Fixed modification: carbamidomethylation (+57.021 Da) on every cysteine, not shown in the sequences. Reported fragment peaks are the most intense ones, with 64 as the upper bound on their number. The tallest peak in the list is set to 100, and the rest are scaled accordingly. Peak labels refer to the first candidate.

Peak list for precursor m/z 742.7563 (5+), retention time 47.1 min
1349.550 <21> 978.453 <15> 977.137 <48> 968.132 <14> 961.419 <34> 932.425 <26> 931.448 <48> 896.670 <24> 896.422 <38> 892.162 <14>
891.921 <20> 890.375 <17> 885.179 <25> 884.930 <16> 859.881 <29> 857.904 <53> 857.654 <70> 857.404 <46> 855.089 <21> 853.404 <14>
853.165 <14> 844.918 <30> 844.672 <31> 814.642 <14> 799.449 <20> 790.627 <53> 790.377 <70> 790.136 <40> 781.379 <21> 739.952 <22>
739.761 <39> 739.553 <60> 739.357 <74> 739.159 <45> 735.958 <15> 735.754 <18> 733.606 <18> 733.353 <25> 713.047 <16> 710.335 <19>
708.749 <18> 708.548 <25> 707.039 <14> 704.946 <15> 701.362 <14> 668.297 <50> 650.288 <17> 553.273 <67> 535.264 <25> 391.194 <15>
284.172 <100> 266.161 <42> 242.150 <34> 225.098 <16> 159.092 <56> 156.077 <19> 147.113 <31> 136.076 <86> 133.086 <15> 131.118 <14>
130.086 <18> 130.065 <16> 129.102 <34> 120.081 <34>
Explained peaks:
- 147.113: y1 +K
- 284.172: y2 +H
- 553.273: y5 +GPD
- 668.297: y6 +D
- 781.379: y7 +I
- 391.194: y7 2+
- 799.449: y14 2+
- 713.047: y19 3+
- 855.089: y23 3+
- 890.375: b7
- 961.419: b8 +A
- 1349.550: b11 +WSN[+0.9840]
- 931.448: b24 3+
- 977.137: b25 3+ +H
- 129.102: y1-H2O
- 130.086: y1-NH3
- 266.161: y2-H2O
- 535.264: y5-H2O
- 650.288: y6-H2O
- 739.159: precursor-H2O 5+
- 739.357: precursor-NH3 5+
- 225.098: int. SH
- 136.076: Y immonium
- 159.092: W immonium
- 739.553: precursor-NH3 5+ isotope
Top hit: GDYPRWDAWSN[+0.9840]SHHSDSLLSLRPLHIDGPDHK
Confidence in the match: moderate, 80%
Precursor neutral mass: 3708.745 Da

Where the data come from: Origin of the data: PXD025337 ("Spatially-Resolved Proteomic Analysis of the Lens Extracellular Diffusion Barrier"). Material from Bos taurus was analysed. The sample: material: lens cortex (laser capture microdissected). Enzyme: trypsin. The peptide ions were fragmented by HCD; the mass spectrometer was Q Exactive Plus.